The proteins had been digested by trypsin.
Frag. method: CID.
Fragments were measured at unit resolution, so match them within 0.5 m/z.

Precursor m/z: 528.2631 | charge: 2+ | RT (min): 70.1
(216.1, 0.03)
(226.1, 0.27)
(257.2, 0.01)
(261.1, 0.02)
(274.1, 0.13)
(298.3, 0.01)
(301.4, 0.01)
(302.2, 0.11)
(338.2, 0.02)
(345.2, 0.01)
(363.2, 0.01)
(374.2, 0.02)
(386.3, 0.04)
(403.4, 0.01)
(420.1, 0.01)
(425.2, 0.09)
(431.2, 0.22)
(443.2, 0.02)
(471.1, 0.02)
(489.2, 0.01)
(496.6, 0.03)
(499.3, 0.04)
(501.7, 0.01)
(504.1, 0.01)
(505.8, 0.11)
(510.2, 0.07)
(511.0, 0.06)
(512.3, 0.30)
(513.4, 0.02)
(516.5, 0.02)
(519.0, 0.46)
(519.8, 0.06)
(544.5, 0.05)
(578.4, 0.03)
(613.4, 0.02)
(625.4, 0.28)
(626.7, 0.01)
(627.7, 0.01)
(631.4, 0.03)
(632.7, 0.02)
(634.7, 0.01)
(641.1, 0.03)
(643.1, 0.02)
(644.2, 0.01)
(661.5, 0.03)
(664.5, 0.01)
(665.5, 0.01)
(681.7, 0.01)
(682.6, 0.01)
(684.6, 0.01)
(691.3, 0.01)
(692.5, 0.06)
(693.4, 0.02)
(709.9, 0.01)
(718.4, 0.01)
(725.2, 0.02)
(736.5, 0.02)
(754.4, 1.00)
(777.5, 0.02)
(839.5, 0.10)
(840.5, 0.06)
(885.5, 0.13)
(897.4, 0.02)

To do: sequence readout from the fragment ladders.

The precursor sits at m/z 528.2631 with charge 2+, so the neutral mass is 1054.512 Da.

y ladder (C-terminus first), start = water + proton (19.018):
y2 338.2: +319.2 = a gap (could be R + Y, in either order)
y3 425.2: +87.0 = S
y4 512.3: +87.1 = S
y5 625.4: +113.1 = L/I
y6 754.4: +129.0 = E
y7 885.5: +131.1 = M
Remaining mass between the last y ion and MH+: 170.0 = L/I with the terminal +57.02

Stepping through the b ions from the N-terminus, beginning from a proton (1.007):
b2 302.2: +301.2 = a gap (could be D + W, in either order)
b3 431.2: +129.0 = E
b4 544.5: +113.3 = L/I
b5 631.4: +86.9 = S
What is left from the last b ion to MH+ less water: 406.1 = a gap of unknown composition

Partial sequence: [+57.0215]-LMELSS<319.2>. Read L as L or I.

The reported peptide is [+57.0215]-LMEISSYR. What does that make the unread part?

YR weighs 319.164, for the gap of 319.2.
Calculated mass 1054.512 Da; observed 1054.512 Da.

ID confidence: very likely, 85%
Explained peaks: 754.4 = y6, 519.0 = parent-18(2+), 512.3 = y4, 625.4 = y5, 431.2 = b3, 885.5 = y7, 274.1 = a2, 302.2 = b2, 425.2 = y3, 544.5 = b4, 631.4 = b5, 443.2 = y7(2+), 338.2 = y2, 513.4 = y4 iso1